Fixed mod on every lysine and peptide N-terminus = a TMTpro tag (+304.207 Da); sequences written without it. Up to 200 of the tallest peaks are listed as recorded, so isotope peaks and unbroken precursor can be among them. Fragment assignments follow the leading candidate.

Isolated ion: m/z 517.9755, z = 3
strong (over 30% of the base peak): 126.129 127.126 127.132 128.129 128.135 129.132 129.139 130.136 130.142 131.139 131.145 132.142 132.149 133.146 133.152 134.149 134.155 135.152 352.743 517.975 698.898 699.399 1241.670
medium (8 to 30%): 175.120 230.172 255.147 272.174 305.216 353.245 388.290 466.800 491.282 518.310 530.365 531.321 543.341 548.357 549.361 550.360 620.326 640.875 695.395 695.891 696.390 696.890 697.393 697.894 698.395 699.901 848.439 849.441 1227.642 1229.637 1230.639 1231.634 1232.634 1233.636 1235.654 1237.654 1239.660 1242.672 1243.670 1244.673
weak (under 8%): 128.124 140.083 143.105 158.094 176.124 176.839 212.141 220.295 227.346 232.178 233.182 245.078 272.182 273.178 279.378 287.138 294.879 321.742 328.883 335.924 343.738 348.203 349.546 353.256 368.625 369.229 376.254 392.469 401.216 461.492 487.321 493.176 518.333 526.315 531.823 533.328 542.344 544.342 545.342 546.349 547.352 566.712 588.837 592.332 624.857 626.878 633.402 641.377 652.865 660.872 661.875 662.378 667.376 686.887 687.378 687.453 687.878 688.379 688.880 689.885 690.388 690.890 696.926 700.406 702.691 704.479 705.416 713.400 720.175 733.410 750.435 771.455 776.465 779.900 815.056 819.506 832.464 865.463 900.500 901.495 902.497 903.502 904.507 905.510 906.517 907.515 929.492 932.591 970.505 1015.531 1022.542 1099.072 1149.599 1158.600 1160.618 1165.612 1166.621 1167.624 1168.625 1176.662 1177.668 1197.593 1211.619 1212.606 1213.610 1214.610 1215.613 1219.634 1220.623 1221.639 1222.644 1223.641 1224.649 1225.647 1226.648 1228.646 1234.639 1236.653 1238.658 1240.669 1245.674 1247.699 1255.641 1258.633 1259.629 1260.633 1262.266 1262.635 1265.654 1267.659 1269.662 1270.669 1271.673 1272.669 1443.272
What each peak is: 175.120 is y1 | 272.174 is y2 | 704.479 is y3 | 352.743 is y3²⁺ | 819.506 is y4 | 932.591 is y5 | 466.800 is y5²⁺ | 531.321 is y6²⁺ | 1176.662 is y7 | 588.837 is y7²⁺ | 376.254 is b1 | 491.282 is b2 | 620.326 is b3 | 733.410 is b4 | 848.439 is b5 | 640.875 is b6²⁺ | 158.094 is y1-NH3 | 255.147 is y2-NH3 | 687.453 is y3-NH3 | 592.332 is a3 | 705.416 is a4 | 517.975 is precursor³⁺ | 305.216 is whole tag | 126.129 is reporter ion | 127.126 is reporter ion | 127.132 is reporter ion | 128.124 is reporter ion | 128.129 is reporter ion | 128.135 is reporter ion | 129.132 is reporter ion | 129.139 is reporter ion | 130.136 is reporter ion | 130.142 is reporter ion | 131.139 is reporter ion | 131.145 is reporter ion | 132.142 is reporter ion | 132.149 is reporter ion | 133.146 is reporter ion | 133.152 is reporter ion | 134.149 is reporter ion | 134.155 is reporter ion | 135.152 is reporter ion | 176.124 is y1 M+1 | 273.178 is y2 M+1 | 353.245 is y3²⁺ M+1 | 518.310 is precursor³⁺ M+1 | 531.823 is y6²⁺ M+1 | 641.377 is b6²⁺ M+1 | 849.441 is b5 M+1 | 1177.668 is y7 M+1
Candidate: ADELDKPR
Assignment confidence: confident
PTMs: only the fixed ones | Molecular formula: C55[13C]14H116N14[15N]4O21 | Calculated monoisotopic mass: 1550.8914 Da | Precursor mass error: +8.6 ppm | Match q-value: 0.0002 | Protein: Craniofacial development protein 1 (Cfdp1, O88271) | Position in protein: 147-154 | Taxon: Mus musculus | Measured neutral mass: 1550.905 Da | Order not shown by the fragments: none

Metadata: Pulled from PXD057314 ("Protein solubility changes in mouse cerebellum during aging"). This sample is of Mus musculus origin. The study examines how protein solubility in mouse cerebellum changes with age, profiling soluble and insoluble (insolubilome) tissue fractions. Samples were pooled in one 18-plex TMT set, and each run is one basic pH reverse phase fraction of that pooled mix. Conditions of this sample: run type: fraction series; material: cerebellum; fraction: 54. Proteins were proteolysed with trypsin. For these measurements the instrument was Orbitrap Exploris 480 and fragmentation was done by HCD.